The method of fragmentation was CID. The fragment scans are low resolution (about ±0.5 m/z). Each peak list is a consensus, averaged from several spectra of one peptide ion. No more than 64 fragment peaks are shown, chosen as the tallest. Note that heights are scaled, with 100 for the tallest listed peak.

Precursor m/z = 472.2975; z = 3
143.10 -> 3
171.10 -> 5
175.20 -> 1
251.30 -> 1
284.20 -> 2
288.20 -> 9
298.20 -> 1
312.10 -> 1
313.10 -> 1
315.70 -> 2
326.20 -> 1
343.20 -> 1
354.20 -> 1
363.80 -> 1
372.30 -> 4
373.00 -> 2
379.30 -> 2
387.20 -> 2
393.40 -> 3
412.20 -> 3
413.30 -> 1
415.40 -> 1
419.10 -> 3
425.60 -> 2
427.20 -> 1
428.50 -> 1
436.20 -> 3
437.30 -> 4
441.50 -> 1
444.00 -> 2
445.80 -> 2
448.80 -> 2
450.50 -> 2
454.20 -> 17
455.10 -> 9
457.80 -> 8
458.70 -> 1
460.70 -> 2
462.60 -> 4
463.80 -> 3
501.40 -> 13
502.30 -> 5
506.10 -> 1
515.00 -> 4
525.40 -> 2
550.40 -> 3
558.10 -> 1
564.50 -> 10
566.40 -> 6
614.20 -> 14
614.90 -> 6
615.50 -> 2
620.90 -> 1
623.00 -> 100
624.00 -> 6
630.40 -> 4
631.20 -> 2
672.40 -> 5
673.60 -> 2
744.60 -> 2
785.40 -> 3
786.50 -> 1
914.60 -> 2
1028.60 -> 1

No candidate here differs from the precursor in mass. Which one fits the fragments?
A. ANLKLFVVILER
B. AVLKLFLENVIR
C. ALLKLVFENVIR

Option: B; peptide: AVLKLFLENVIR. Matched b and y ions by option: 8 for A, 24 for B and 18 for C.

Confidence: high, 99%
Peak assignments: a2 143.10; b2 171.10; y2 288.20; y6++ 372.30; y3 387.20; b7++ 393.40; b4 412.20; b8++ 457.80; y4 501.40; b9++ 515.00; b10++ 564.50; y9++ 566.40; y10-H2O++ or y10-NH3++ 614.20; y10++ 623.00; y5 630.40; b7 785.40; b7 isotope 786.50